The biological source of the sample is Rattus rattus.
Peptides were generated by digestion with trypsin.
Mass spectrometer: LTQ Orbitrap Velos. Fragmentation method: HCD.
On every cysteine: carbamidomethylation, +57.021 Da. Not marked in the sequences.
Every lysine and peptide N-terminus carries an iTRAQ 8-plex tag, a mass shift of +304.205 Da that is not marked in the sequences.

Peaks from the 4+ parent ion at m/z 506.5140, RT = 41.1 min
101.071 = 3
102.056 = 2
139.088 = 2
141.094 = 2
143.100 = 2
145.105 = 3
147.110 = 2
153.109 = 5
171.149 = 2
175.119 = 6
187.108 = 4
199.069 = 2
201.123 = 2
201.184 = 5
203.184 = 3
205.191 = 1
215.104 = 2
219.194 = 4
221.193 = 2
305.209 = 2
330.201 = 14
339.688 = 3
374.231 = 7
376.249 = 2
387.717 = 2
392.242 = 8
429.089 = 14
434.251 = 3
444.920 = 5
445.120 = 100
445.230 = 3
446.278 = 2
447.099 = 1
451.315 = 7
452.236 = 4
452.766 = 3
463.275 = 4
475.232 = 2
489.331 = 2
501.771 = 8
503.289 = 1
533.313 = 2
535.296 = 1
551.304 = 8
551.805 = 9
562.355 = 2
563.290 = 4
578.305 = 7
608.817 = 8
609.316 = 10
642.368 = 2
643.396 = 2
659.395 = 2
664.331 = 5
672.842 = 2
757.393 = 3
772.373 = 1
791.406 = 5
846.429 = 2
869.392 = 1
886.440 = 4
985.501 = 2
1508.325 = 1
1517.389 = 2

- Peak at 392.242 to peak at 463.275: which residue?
  They sit 71.033 apart, and that matches alanine (A) (residue mass 71.037).

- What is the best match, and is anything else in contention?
  SADTQDVVEDSLRQR (99%)

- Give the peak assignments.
  y1 175.119
y5 659.395
y5++ 330.201
y6++ 387.717
y7++ 452.236
y8++ 501.771
y9++ 551.304
y10++ 608.817
y11++ 672.842
b1 392.242
b2 463.275
b3 578.305
y5-NH3 642.368
y6-NH3 757.393
y7-NH3 886.440
y8-NH3 985.501
y11-NH3++ 664.331
y13-NH3++ 772.373
imm. Q 101.071
imm. E 102.056
tag ion 305.209
y9++ isotope 551.805
y10++ isotope 609.316

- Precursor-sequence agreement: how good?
  Error in ppm: -0.8 (calculated m/z 506.5144).

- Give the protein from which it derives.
  Thioredoxin-related transmembrane protein 4 (Tmx4, G3V912, Rattus norvegicus), residues 314 to 328.

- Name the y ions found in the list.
  y1, y5, y6, y7, y8, y9, y10 and y11.